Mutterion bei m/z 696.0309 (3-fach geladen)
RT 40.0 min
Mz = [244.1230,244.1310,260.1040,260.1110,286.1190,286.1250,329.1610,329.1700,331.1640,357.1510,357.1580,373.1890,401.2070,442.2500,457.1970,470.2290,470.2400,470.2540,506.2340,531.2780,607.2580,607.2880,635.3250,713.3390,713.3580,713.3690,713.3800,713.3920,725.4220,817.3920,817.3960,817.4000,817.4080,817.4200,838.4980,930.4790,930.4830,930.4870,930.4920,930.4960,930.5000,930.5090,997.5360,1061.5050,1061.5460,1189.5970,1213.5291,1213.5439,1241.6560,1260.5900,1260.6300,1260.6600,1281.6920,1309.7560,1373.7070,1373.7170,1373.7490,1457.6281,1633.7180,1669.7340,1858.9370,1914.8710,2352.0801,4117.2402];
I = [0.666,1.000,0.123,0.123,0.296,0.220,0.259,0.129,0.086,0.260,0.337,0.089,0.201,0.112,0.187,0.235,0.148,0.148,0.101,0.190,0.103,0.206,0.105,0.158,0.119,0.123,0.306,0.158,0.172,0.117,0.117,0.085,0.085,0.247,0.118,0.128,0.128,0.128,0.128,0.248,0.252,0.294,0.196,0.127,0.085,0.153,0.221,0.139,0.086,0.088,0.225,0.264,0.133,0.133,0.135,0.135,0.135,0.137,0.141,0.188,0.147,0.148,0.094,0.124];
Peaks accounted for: 244.1310 [y2], 1260.6300 [b11], 997.5360 [b9-CH4SO], 531.2780 [b9 2+], 1189.5970 [b10], 1373.7070 [b12], 930.4920 [b8], 713.3690 [y7], 506.2340 [b4], 817.4080 [b7], 1061.5460 [b9]
Rank 1: MRM[Oxidation]ATPLLMQALPMGALPQ (moderate, 65%); alternatively M[Oxidation]RMATPLLMQALPMGALPQ (very weak, 35%)
Protein: HLA class II histocompatibility antigen gamma chain (CD74, P04233)
Neutral mass: 2085.071 Da

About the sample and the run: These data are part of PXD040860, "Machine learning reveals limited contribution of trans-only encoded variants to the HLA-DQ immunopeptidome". The sample was taken from Homo sapiens. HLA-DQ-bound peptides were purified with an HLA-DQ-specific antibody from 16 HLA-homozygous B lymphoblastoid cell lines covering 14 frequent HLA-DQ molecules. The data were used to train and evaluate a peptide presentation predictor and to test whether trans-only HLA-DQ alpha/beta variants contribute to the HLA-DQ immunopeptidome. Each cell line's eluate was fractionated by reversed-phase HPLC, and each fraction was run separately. Sample details: run type: fraction series; strain: IHW09023; material: HLA-homozygous B lymphoblastoid cells; medium: RPMI with 15% fetal bovine serum and sodium pyruvate; extract: HLA-DQ-bound peptides (SPVL3 antibody affinity eluate); fraction: RP-HPLC fraction 26. Protease digestion: not performed. MS instrument: TripleTOF 5600.